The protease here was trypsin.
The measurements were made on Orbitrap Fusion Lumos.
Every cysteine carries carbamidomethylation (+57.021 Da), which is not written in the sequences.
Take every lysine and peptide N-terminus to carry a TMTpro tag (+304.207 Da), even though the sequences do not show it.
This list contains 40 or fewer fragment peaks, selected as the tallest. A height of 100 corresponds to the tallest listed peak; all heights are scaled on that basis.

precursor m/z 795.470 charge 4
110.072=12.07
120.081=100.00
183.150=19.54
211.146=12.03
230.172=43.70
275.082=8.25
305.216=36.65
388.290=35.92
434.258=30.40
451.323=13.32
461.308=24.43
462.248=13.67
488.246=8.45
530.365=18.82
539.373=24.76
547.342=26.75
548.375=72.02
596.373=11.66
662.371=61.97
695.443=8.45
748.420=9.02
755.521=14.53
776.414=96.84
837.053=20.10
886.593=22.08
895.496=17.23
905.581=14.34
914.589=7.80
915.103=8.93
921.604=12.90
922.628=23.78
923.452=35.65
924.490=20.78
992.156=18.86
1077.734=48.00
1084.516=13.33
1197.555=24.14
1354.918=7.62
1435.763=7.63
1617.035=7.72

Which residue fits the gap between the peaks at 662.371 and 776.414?
Here the gap is 114.043, a match for asparagine (N) with its residue mass of 114.043.

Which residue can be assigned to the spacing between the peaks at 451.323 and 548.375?
The gap equals 97.052 and corresponds to proline (P), which has a residue mass of 97.053.

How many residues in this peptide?
It has 16 residues.

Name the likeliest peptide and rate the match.
ELDNFCNPIVYKPKPK (prob. 99%)

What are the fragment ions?
immonium F at 120.08; int. PI-CO at 183.15; int. PI at 211.15; int. CN at 275.08; intact tag at 305.22; b1 at 434.26; y1 at 451.32; y2-H2O at 530.37; y4^2 at 539.37; b2 at 547.34; y2 at 548.38; int. YK at 596.37; b3 at 662.37; int. VYK at 695.44; a4 at 748.42; y5^2 at 755.52; b4 at 776.41; y6^2 at 837.05; y7^2 at 886.59; int. PIVYK at 905.58; y4 at 1077.73; b7 at 1197.56

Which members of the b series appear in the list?
b1, b2, b3, b4 and b7.